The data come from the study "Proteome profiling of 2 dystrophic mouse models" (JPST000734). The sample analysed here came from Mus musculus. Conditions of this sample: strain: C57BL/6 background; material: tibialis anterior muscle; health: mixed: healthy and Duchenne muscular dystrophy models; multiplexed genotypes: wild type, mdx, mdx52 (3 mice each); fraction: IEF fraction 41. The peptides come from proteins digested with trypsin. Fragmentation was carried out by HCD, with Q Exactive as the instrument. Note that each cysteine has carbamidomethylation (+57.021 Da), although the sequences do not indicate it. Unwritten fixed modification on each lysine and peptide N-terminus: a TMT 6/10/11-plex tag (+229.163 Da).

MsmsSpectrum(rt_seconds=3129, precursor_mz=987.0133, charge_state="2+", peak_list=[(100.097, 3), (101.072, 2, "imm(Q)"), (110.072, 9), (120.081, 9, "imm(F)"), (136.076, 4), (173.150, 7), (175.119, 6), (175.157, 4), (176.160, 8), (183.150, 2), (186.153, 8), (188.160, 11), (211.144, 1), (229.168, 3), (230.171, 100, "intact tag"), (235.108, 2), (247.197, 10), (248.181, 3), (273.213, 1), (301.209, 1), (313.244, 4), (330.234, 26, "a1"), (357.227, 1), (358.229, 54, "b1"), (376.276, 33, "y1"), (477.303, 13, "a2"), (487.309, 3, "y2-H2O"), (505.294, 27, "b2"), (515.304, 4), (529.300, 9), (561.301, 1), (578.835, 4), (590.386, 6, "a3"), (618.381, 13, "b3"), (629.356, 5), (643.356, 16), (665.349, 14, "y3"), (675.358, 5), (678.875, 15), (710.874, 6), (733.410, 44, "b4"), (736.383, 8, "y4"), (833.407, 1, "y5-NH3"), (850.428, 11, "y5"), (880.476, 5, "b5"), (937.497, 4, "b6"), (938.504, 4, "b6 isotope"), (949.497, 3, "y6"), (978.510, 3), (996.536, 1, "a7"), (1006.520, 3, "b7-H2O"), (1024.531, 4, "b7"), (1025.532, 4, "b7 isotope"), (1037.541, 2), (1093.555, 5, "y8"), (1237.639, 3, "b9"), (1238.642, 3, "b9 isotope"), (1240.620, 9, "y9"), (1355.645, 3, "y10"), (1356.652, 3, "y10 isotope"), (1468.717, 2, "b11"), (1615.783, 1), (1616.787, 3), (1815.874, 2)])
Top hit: QFLDFGSVNACEK
Probability: 99%
Molecular formula: C82[13C]8H139N19[15N]2O26S
Calculated mass: 1972.0130 Da
Intensity explained: 72%
Bond coverage: 12 of 12
Protein match: [Pyruvate dehydrogenase (acetyl-transferring)] kinase isozyme 1, mitochondrial (Pdk1, Q8BFP9)
Species: Mus musculus
Measured neutral mass: 1972.012 Da
Order not shown by the fragments: none